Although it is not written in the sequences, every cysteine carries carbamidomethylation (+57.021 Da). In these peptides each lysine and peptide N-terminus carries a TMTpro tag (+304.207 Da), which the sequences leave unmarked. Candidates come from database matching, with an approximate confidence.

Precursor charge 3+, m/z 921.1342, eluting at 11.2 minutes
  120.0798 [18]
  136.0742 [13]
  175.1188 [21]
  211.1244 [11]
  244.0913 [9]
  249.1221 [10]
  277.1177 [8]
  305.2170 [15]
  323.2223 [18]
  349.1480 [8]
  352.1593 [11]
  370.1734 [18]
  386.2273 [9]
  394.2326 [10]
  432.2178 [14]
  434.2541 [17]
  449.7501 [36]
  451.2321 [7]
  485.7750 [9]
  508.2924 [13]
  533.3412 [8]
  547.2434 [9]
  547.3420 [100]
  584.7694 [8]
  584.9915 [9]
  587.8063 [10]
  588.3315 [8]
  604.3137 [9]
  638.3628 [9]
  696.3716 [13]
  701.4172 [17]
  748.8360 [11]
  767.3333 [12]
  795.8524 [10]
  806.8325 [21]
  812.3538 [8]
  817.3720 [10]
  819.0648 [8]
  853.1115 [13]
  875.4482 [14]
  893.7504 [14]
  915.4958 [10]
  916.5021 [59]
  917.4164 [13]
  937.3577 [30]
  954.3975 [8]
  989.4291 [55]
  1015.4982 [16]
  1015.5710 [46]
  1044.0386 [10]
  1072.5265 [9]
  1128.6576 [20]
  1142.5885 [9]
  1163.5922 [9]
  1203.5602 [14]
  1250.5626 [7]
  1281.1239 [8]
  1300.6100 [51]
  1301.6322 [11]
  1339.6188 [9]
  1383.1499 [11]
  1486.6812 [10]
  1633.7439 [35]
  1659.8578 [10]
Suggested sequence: ELPGSQVIFEGPTLGQQEDQER
Conf.: confident
Mods: only the fixed ones | Monoisotopic mass: 2760.3891 Da | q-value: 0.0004 | Protein match: Na(+)/citrate cotransporter (SLC13A5, Q86YT5) | Residues: 180-201 | Observed mass: 2760.381 Da
Labelled peaks: 175.12: y1+, 432.22: y3+, 547.24: y4+, 989.43: y8+, 1203.56: y10+, 1300.61: y11+, 1486.68: y13+, 1633.74: y14+, 817.37: y14++, 434.25: b1+, 547.34: b2+, 701.42: b4+, 916.50: b6+, 1015.57: b7+, 1128.66: b8+, 1339.62: y12-H2O+, 244.09: DQ internal, 249.12: FE-CO internal, 277.12: FE internal, 370.17: PGSQ internal, 120.08: F immonium

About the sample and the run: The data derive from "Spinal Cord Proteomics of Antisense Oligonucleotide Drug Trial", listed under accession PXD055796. The material is from Homo sapiens. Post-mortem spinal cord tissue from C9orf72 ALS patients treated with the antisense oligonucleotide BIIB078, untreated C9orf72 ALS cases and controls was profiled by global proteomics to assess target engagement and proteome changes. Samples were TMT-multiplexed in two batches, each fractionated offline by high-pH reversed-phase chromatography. Sample details: run type: fraction series; material: spinal cord tissue; extract: high-pH reversed-phase peptide fraction; fraction: 62. The digest was prepared with trypsin. Recorded with HCD fragmentation (instrument: Orbitrap Astral).